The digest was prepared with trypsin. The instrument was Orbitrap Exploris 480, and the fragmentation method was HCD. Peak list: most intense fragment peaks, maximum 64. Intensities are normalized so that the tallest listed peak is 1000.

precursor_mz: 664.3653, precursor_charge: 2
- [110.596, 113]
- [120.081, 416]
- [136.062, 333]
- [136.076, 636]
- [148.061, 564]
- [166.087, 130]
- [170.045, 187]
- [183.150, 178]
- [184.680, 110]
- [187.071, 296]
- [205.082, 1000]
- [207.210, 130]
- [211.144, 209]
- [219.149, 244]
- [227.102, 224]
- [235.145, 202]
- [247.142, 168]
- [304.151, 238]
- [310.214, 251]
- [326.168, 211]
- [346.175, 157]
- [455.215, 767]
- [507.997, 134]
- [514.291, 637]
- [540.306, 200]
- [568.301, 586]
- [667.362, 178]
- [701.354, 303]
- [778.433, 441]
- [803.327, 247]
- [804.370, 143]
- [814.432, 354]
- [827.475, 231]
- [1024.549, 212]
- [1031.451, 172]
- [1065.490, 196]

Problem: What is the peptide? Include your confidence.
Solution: VFPEVEIPLVGE - 0.99

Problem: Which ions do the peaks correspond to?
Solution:
m/z 120.081: F immonium
m/z 148.061: y1
m/z 187.071: y2-H2O
m/z 205.082: y2
m/z 219.149: a2
m/z 247.142: b2
m/z 304.151: y3
m/z 310.214: int(PLV)
m/z 455.215: int(PEVE)
m/z 514.291: y5
m/z 568.301: int(PEVEI)
m/z 701.354: b6
m/z 814.432: b7

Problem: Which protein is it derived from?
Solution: Pyruvate, phosphate dikinase (GFC01_02845, A0A6N7INL0, Desulfofundulus thermobenzoicus), residues 704 to 715 (other genes whose proteins hold it: 1).

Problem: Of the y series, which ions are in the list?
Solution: y1, y2, y3 and y5.

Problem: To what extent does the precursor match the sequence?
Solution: The mass error is +6.7 ppm, as the calculated m/z is 664.3608.